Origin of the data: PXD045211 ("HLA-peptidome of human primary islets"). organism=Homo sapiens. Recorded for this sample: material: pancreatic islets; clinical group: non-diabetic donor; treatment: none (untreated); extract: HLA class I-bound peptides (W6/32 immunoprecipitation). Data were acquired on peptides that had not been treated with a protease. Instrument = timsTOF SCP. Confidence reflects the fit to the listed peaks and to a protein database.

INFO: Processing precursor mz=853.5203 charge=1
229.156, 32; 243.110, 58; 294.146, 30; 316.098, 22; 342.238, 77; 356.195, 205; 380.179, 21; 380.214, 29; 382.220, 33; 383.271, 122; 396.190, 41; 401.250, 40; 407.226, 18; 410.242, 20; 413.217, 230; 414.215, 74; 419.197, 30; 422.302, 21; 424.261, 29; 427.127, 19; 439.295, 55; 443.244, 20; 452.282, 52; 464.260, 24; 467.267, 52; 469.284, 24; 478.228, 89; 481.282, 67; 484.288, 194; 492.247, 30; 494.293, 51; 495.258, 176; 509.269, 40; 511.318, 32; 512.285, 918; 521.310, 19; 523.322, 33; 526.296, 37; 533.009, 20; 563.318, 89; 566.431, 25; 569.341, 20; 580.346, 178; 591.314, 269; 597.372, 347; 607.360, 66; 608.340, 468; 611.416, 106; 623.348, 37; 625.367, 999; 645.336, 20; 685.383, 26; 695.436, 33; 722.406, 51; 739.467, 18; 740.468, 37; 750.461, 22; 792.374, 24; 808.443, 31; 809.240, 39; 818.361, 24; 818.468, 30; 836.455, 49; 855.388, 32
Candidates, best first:
* NQLGVLPL - 0.99
Modifications: none; Calculated monoisotopic mass: 852.5069 Da; Precursor mass error: +7.2 ppm; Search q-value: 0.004; Protein match: Complement C3 (C3, P01024); Position in protein: 184-191; Organism: Homo sapiens; Neutral mass: 852.513 Da; Stretches of unproven order: P7-L8
Matched peaks:
ion	m/z
b6	625.37
b5	512.29
b6-17	608.34
a6	597.37
b4	413.22
b3	356.20
a5	484.29
b5-17	495.26
internal LGVL	383.27
y6	611.42
y3	342.24
b4 13C	414.22
b6-18	607.36
b2	243.11
b4-17	396.19
y2	229.16
y7	739.47